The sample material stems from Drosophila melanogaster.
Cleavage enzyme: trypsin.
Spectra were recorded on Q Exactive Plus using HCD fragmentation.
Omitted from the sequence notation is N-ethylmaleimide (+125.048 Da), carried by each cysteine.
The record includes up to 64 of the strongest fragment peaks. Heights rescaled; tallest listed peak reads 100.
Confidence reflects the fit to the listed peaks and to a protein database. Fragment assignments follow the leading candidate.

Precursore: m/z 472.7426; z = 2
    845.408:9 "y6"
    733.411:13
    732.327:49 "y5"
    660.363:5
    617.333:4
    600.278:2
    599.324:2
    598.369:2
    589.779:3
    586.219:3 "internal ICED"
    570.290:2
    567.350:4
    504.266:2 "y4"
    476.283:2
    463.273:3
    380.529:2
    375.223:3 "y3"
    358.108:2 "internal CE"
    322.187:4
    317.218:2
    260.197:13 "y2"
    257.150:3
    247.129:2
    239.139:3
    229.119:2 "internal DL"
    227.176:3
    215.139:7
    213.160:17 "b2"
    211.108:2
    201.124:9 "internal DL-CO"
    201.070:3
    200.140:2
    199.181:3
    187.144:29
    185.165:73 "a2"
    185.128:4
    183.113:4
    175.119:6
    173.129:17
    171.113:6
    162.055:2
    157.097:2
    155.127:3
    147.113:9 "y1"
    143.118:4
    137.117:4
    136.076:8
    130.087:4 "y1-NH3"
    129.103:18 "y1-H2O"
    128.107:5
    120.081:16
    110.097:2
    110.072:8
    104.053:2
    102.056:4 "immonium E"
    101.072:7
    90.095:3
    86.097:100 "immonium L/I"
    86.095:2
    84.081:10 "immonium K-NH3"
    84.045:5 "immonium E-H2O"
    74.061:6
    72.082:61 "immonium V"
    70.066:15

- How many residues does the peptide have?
  Residues: 7.

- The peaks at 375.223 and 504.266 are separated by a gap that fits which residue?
  It works out to 129.043, which fits glutamate (E) (residue mass 129.043).

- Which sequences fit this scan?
    VICEDLK (0.99)

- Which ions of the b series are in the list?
  b2.